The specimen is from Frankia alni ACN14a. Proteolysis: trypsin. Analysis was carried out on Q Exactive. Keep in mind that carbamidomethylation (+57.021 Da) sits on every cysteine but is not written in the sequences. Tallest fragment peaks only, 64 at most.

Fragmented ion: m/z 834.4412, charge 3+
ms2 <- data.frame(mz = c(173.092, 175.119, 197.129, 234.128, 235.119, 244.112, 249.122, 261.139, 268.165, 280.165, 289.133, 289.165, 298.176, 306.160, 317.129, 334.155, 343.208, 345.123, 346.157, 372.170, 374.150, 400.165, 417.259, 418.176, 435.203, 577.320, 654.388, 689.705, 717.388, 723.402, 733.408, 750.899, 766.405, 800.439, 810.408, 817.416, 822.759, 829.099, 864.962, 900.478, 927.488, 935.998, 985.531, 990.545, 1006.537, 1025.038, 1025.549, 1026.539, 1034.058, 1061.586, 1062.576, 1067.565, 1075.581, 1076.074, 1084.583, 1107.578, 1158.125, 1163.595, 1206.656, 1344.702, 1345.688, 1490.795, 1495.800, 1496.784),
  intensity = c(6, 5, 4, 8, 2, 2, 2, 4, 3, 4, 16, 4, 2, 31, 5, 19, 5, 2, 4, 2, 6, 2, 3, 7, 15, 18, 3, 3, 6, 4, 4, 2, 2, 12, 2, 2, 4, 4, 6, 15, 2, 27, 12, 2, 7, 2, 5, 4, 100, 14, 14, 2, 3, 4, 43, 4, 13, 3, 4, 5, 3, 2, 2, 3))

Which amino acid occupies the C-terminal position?
Residue: arginine (R).

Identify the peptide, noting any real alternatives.
WFTPVAAEVRPADLNTGVPHPAR (99%)

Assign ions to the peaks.
y1 at 175.119, int PV at 197.129, int PH at 235.119, int FT at 249.122, int PVA at 268.165, int TPV-18 at 280.165, y5(2+) at 289.165, int TPV at 298.176, a2 at 306.160, b2 at 334.155, y3 at 343.208, b3 at 435.203, y5 at 577.320, y20(3+) at 689.705, y7 at 733.408, y14(2+) at 750.899, y15(2+) at 800.439, y16(2+) at 864.962, y17(2+) at 900.478, y18-17(2+) at 927.488, y18(2+) at 935.998, y19(2+) at 985.531, y20-17(2+) at 1025.549, y20(2+) at 1034.058, y10 at 1061.586, y21-18(2+) at 1075.581, y21-17(2+) at 1076.074, y21(2+) at 1084.583, y22(2+) at 1158.125, y13 at 1344.702